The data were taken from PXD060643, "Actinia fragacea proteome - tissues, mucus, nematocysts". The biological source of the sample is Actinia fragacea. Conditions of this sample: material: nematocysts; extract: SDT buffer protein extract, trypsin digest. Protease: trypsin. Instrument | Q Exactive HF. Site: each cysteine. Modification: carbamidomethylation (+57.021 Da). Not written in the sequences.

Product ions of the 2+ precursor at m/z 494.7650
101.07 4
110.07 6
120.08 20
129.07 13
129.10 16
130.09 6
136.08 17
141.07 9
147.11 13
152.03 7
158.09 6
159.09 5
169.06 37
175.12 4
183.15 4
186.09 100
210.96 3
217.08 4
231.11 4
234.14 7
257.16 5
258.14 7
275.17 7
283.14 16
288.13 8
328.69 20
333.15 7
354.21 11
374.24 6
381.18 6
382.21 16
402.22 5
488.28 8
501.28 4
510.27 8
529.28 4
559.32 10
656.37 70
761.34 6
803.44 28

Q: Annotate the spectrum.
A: 101.07 Imm-Q | 120.08 Imm-F | 129.10 y1-H2O | 130.09 y1-NH3 | 147.11 y1 | 158.09 a2 | 169.06 b2-NH3 | 186.09 b2 | 257.16 y2-H2O | 258.14 y2-NH3 | 275.17 y2 | 283.14 internal PAN | 328.69 y6^2 | 333.15 b3 | 374.24 y3 | 382.21 internal PANV | 402.22 y7^2 | 488.28 y4 | 510.27 internal PANVQ | 559.32 y5 | 656.37 y6 | 803.44 y7

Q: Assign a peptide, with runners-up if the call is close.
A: GQFPANVQK
Probability correct: 0.99